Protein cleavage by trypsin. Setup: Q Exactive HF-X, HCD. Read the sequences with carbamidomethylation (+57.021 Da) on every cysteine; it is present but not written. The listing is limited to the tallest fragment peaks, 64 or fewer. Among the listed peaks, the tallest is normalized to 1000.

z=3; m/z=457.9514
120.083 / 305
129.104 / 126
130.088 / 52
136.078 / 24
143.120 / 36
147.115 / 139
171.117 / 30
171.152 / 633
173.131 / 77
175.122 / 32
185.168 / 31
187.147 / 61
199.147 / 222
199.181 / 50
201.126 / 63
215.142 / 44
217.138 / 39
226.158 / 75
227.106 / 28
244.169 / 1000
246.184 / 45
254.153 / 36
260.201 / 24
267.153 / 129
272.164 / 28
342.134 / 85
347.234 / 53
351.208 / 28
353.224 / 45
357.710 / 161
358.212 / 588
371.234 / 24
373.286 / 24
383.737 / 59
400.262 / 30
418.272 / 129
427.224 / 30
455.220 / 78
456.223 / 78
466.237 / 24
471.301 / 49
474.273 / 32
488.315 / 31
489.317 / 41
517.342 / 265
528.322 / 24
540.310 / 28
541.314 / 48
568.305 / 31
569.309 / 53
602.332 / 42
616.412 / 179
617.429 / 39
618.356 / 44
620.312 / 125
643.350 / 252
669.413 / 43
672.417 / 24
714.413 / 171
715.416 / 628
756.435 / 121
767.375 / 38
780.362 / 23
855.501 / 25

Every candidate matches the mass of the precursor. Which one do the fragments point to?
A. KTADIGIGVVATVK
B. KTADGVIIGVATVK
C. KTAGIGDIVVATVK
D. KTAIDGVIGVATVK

The answer is C, KTAGIGDIVVATVK.

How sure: almost certain, 99%
Explained peaks: 358.21: b4 | 517.34: y5 | 643.35: b7 | 616.41: y6 | 147.12: y1 | 418.27: y4 | 129.10: y1-H2O | 756.44: b8 | 201.13: y4-NH3²⁺ | 347.23: y3 | 130.09: y1-NH3 | 471.30: b5 | 246.18: y2 | 254.15: internal-VAT-H2O | 400.26: y4-H2O | 272.16: internal-VAT | 855.50: b9 | 528.32: b6 | 371.23: internal-VVAT